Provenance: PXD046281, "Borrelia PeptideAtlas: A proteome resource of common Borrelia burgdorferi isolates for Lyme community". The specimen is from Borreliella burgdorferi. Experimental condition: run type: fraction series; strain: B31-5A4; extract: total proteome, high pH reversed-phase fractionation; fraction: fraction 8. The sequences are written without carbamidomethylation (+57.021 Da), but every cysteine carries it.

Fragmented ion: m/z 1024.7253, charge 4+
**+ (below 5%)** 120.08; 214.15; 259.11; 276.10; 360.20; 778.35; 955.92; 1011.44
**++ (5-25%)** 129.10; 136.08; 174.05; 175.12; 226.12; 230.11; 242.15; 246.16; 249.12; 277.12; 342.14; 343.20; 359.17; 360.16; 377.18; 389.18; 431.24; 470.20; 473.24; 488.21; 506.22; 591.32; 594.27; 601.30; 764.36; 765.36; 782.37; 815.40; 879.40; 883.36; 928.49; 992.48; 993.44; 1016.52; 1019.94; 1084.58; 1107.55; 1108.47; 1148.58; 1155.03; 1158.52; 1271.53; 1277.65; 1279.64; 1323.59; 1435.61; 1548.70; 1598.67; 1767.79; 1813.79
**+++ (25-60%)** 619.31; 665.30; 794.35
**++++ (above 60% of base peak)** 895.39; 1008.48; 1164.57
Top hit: no reliable match